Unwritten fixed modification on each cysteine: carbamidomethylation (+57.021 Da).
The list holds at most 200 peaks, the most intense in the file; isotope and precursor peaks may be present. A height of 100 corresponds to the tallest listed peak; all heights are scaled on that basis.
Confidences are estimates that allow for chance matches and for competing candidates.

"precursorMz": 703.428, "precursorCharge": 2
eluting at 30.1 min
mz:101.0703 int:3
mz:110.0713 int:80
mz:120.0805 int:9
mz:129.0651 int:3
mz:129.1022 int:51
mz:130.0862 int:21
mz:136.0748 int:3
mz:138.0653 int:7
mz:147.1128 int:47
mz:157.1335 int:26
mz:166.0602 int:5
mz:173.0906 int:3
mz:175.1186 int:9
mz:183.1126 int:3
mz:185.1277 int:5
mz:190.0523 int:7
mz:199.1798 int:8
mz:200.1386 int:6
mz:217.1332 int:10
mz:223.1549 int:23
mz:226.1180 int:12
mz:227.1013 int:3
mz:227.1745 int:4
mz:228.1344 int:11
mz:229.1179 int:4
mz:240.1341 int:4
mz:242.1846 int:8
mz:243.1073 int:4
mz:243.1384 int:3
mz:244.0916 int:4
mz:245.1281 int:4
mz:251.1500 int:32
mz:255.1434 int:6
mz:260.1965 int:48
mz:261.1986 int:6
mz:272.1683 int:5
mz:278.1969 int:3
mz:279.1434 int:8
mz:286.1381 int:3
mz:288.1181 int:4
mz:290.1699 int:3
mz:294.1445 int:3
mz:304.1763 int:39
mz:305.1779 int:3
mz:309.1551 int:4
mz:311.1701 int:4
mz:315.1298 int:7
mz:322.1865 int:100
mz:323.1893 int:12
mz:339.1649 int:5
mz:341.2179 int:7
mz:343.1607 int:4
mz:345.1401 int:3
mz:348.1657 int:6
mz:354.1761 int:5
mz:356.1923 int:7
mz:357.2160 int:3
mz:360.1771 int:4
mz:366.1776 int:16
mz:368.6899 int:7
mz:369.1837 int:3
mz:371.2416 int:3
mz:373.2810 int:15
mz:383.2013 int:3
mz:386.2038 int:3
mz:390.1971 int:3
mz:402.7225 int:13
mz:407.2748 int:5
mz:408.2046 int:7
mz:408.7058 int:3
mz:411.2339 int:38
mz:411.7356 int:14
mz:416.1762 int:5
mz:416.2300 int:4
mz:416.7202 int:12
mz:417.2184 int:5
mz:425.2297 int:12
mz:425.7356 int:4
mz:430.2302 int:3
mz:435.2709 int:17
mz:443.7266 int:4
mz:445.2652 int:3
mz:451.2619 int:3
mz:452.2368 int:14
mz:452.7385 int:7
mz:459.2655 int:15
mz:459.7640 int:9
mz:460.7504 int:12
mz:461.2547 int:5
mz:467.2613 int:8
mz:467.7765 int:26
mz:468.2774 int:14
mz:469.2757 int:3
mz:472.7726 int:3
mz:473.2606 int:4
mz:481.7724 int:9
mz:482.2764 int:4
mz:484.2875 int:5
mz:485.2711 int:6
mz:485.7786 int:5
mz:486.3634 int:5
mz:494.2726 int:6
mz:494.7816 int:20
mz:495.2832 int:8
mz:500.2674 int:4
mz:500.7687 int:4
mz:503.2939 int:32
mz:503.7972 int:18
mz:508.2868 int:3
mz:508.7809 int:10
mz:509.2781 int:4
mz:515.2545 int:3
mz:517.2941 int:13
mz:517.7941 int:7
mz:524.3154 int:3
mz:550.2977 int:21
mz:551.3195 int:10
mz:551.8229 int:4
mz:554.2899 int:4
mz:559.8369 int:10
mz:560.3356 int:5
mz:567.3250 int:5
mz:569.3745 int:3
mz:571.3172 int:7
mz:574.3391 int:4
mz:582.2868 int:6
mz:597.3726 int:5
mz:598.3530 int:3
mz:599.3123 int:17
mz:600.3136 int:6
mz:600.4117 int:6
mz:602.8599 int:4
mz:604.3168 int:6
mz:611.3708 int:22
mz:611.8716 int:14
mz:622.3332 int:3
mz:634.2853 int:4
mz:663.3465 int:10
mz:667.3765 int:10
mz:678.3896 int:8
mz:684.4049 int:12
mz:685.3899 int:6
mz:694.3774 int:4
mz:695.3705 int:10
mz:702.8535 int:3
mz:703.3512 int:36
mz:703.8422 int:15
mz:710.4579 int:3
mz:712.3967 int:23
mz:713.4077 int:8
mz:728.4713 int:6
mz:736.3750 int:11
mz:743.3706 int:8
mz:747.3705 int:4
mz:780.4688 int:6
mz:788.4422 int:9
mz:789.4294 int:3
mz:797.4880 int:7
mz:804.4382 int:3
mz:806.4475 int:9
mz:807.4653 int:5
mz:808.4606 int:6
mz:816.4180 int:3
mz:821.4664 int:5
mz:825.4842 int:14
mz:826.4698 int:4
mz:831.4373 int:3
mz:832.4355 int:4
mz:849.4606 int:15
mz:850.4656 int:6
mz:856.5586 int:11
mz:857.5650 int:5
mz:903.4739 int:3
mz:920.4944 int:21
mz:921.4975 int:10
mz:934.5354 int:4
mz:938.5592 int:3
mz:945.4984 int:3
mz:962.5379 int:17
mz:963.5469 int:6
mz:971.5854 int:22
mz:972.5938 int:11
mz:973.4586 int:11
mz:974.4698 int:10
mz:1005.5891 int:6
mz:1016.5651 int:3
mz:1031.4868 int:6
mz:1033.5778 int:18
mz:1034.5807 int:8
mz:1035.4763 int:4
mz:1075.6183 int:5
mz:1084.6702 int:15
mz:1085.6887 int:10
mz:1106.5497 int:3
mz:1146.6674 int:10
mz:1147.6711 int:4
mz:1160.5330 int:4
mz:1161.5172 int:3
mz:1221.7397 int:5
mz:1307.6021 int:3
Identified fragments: 147.1128: y1 +K; 260.1965: y2 +L; 373.2810: y3 +I; 486.3634: y4 +I; 600.4117: y5 +N; 728.4713: y6 +Q; 856.5586: y7 +K; 971.5854: y8 +D; 1084.6702: y9 +L; 1221.7397: y10 +H; 611.3708: y10^2; 185.1277: b2 +AI; 322.1865: b3 +H; 435.2709: b4 +L; 550.2977: b5 +D; 678.3896: b6 +K; 806.4475: b7 +Q; 920.4944: b8 +N; 460.7504: b8^2; 1033.5778: b9 +I; 517.2941: b9^2; 1146.6674: b10 +I; 129.1022: y1-H2O; 130.0862: y1-NH3; 242.1846: y2-H2O; 602.8599: y10-NH3^2; 304.1763: b3-H2O; 788.4422: b7-H2O; 789.4294: b7-NH3; 903.4739: b8-NH3; 452.2368: b8-NH3^2; 508.2868: b9-H2O^2; 508.7809: b9-NH3^2; 157.1335: a2; 407.2748: a4; 1005.5891: a9; 199.1798: II-CO internal; 200.1386: NI-CO internal; 223.1549: IH-CO internal; 227.1745: II internal; 228.1344: NI internal; 229.1179: LD internal; 243.1073: QN internal; 251.1500: IH internal; 341.2179: NII internal; 356.1923: QNI internal; 366.1776: HLD internal; 469.2757: QNII internal; 484.2875: KQNI internal; 485.2711: LDKQ internal; 494.2726: HLDK internal; 101.0703: imm Q; 110.0713: imm H; 261.1986: y2 isotope; 305.1779: b3-H2O isotope; 323.1893: b3 isotope; 452.7385: b8-NH3^2 isotope; 461.2547: b8^2 isotope; 509.2781: b9-NH3^2 isotope; 517.7941: b9^2 isotope; 611.8716: y10^2 isotope; 857.5650: y7 isotope; 921.4975: b8 isotope; 972.5938: y8 isotope; 1034.5807: b9 isotope; 1147.6711: b10 isotope
Assignment: AIHLDKQNIILK
Conf.: very high, 99%
Modified residues: none; Chemical formula: C64H112N18O17; Matched intensity: 50%; Bonds covered: 10 of 11

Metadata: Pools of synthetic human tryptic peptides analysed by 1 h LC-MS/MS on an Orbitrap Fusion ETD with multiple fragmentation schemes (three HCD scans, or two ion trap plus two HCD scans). Sample details: run type: standard. Fragmentation: HCD. Source: synthetic peptides.